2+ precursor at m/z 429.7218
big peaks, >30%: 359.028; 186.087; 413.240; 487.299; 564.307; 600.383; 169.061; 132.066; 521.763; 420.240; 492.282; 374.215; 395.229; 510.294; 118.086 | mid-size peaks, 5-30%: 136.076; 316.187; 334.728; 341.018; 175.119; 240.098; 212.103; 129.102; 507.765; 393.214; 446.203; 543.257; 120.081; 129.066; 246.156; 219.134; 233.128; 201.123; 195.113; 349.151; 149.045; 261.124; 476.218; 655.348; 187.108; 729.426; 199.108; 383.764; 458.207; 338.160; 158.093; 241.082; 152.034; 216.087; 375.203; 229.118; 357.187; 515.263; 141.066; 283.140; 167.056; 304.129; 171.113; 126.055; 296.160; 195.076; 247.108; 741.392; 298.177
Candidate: GQYPPPTV, probability 99%
Modified residues: none; Formula: C40H59N9O12; Theoretical neutral mass: 857.4283 Da; Explained intensity: 38%; Backbone bonds with an ion: 6 of 7; From protein: Zinc finger MIZ domain-containing protein 1 (ZMIZ1, Q9ULJ6); Residues: 457-464; Order taken from the database: G1-Q2
Interpreted peaks: 118.086 is y1, 136.076 is imm. Y, 158.093 is a2, 169.061 is b2-NH3, 186.087 is b2, 201.123 is y2-H2O, 219.134 is y2, 296.160 is int PPT, 298.177 is y3-H2O, 316.187 is y3, 349.151 is b3, 393.214 is int PPPT, 395.229 is y4-H2O, 413.240 is y4, 446.203 is b4, 492.282 is y5-H2O, 510.294 is y5, 515.263 is a5, 543.257 is b5, 655.348 is y6-H2O

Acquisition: Species sampled: Homo sapiens. Protease digestion: not performed. Data were collected with HCD fragmentation on Orbitrap Fusion Lumos.